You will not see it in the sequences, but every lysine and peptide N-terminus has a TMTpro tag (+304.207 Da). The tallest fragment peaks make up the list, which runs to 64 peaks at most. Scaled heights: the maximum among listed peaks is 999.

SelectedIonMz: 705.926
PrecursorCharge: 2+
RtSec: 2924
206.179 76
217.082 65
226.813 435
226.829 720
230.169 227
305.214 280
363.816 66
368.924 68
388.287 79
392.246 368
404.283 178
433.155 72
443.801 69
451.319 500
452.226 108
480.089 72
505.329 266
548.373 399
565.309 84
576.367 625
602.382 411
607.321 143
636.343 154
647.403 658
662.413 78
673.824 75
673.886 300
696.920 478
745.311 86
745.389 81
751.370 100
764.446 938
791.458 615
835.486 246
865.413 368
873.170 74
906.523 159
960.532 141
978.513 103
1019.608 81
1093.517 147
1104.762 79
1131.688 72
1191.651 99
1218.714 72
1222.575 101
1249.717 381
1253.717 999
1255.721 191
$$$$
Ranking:
1. SLAAPTDK, 0.98
Formula: C50[13C]14H109N11[15N]4O19
Calculated monoisotopic mass: 1409.8375 Da
Cleavages seen: 5 of 7
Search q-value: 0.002
Protein match: HTH cro/C1-type domain-containing protein (Bd2551, Q6MK61)
Location: 84-91
Observed mass: 1409.837 Da
Order not shown by the fragments: P5-D7
Matched peaks:
764.45: y4
647.40: b4
576.37: b3
451.32: y1
696.92: prec-H2O²⁺
548.37: a3
392.25: b1
305.21: whole tag
505.33: b2
835.49: y5
906.52: y6
960.53: b7
1019.61: y7

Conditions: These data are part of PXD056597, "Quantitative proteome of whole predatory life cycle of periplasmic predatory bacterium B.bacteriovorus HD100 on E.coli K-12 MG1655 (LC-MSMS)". The sample material stems from Bdellovibrio bacteriovorus HD100. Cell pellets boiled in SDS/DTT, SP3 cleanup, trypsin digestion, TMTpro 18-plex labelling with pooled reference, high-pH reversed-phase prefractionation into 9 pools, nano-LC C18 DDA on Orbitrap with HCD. The sample: strain: HD100 and K-12 MG1655; material: cell pellet; genotype: wild type; medium: Ca/HEPES buffer. The peptides come from proteins digested with trypsin. Acquired on Orbitrap Fusion Lumos.